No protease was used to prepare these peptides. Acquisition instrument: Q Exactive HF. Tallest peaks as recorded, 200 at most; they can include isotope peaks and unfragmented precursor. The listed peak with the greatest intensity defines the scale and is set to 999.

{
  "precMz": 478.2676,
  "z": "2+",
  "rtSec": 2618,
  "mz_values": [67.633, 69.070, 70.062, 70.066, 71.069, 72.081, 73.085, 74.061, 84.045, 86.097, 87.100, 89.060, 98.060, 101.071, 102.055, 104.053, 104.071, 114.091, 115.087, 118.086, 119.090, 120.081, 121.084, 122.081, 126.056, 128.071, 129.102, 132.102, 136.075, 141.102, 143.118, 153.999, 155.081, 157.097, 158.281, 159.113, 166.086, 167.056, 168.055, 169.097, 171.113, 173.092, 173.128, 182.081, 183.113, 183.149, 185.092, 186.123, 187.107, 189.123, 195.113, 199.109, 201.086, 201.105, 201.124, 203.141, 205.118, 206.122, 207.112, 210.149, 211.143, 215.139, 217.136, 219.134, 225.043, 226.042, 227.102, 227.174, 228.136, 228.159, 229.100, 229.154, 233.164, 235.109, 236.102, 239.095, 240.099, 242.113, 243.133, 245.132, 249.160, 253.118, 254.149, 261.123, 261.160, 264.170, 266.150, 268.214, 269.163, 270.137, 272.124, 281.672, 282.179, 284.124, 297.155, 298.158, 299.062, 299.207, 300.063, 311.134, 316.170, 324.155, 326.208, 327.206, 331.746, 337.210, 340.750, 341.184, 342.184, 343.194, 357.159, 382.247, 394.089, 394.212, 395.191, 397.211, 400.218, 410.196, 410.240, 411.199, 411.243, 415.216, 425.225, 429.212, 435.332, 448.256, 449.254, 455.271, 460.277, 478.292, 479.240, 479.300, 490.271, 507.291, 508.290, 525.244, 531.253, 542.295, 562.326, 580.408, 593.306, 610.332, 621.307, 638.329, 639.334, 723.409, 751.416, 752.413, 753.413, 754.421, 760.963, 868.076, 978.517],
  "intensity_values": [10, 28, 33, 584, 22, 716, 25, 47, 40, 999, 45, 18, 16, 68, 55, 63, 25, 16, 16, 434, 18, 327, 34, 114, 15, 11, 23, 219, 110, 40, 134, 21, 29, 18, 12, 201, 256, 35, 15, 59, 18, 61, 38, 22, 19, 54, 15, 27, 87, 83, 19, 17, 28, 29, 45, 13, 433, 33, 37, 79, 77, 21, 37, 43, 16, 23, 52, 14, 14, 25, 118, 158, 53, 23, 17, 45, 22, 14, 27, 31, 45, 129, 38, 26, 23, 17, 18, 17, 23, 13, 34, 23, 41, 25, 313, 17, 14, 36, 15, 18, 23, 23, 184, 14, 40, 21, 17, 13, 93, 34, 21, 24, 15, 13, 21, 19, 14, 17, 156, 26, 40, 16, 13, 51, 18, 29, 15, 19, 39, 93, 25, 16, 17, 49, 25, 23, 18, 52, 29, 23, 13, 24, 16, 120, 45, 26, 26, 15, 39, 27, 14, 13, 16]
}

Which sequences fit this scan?
LPAQPMISV (confidence 99%)

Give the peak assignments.
immonium L/I (86.097) | immonium V (72.081) | immonium P (70.066) | y1 (118.086) | y2 (205.118) | int. PAQ (297.155) | b4 (410.240) | b6 (638.329) | int. PM (229.100) | int. PMI (342.184) | y2-H2O (187.107) | b2 (211.143) | immonium Q (101.071) | immonium M (104.053) | int. PA (169.097) | a2 (183.149) | b5 (507.291) | immonium L/I 13C (87.100) | b6 13C (639.334) | int. IS (201.124) | b3 (282.179) | int. PA-CO (141.102) | b4 13C (411.243) | immonium Q-NH3 (84.045) | int. IS-CO (173.128) | int. MI-CO (217.136) | y2 13C (206.122) | int. MI (245.132) | int. PM-CO (201.105) | b7 (751.416) | b5 13C (508.290) | immonium V 13C (73.085) | a6 (610.332) | a4 (382.247) | int. PAQPM (525.244) | immonium P 13C (71.069) | int. QPM (357.159) | int. IS-H2O (183.113) | y1 13C (119.090) | b3-H2O (264.170) | b5-NH3 (490.271) | int. PAQ 13C (298.158) | b6-NH3 (621.307) | a5 (479.300) | b7 13C (752.413)

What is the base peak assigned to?
At m/z 86.097 the ion is immonium L/I, which denotes the immonium ion of leucine or isoleucine.